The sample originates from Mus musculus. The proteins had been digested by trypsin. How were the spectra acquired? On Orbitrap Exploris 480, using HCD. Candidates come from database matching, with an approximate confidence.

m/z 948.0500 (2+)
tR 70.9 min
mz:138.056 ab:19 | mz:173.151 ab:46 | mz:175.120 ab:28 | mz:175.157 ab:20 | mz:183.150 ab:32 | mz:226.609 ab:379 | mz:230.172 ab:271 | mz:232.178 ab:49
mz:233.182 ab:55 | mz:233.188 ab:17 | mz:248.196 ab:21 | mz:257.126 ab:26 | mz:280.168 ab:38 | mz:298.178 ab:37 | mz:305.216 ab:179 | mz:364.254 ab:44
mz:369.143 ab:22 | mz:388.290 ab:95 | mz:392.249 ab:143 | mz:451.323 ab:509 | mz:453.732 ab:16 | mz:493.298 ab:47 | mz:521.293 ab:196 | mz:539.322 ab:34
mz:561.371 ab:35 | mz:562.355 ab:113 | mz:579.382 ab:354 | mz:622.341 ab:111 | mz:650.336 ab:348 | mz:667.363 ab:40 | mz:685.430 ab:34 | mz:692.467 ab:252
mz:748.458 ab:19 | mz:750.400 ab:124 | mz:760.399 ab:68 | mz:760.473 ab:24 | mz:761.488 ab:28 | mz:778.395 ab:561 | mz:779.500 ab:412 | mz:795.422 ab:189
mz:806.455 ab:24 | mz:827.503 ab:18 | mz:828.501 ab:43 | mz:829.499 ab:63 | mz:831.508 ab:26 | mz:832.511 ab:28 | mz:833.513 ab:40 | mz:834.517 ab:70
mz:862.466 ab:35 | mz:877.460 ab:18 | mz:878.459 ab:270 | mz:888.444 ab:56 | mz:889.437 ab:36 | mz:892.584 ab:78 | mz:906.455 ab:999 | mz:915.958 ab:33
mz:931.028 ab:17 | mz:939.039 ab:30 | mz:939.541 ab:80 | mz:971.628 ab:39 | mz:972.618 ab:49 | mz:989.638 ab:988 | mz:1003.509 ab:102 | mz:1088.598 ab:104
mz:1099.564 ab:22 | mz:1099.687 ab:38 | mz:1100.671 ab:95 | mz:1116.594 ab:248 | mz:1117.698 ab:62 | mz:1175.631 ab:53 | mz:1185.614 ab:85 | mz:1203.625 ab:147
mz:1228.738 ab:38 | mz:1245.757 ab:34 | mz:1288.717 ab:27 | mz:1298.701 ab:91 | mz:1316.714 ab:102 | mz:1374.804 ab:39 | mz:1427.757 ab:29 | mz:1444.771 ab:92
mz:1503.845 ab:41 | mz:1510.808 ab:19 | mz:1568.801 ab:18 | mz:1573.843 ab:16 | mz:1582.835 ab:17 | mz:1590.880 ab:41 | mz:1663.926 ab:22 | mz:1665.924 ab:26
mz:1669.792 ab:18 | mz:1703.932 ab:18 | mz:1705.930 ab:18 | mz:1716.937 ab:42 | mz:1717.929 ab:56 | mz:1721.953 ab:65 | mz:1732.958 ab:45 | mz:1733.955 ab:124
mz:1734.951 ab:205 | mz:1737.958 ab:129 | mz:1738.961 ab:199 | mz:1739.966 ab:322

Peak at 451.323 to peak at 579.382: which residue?
The interval measures 128.059 and matches glutamine (Q), residue mass 128.059.

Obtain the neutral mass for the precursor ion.
Applying (m/z − 1.00728) × 2 yields 1894.085 Da.

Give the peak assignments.
internal QQ at 257.126 | internal PLS-H2O at 280.168 | internal PLS at 298.178 | intact tag at 305.216 | a1 at 364.254 | b1 at 392.249 | y1 at 451.323 | a2 at 493.298 | b2 at 521.293 | internal PLSLQ at 539.322 | y2-H2O at 561.371 | y2-NH3 at 562.355 | y2 at 579.382 | a3 at 622.341 | b3 at 650.336 | y3 at 692.467 | a4 at 750.400 | y4-H2O at 761.488 | b4 at 778.395 | y4 at 779.500 | a5 at 878.459 | b5-H2O at 888.444 | b5-NH3 at 889.437 | y5 at 892.584 | b5 at 906.455 | parent-H2O++ at 939.039 | parent-NH3++ at 939.541 | y6-H2O at 971.628 | y6-NH3 at 972.618 | y6 at 989.638 | b6 at 1003.509 | a7 at 1088.598 | b7-NH3 at 1099.564 | y7-H2O at 1099.687 | y7-NH3 at 1100.671 | b7 at 1116.594 | y7 at 1117.698 | a8 at 1175.631 | b8-H2O at 1185.614 | b8 at 1203.625 | y8-NH3 at 1228.738 | y8 at 1245.757 | a9 at 1288.717 | b9-H2O at 1298.701 | b9 at 1316.714 | y9 at 1374.804 | b10 at 1444.771 | y10 at 1503.845

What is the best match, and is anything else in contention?
[TMTpro]-SEEQQPLSLQK[TMTpro] [99%]

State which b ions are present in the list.
b1, b2, b3, b4, b5, b6, b7, b8, b9 and b10.

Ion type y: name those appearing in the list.
y1, y2, y3, y4, y5, y6, y7, y8, y9 and y10.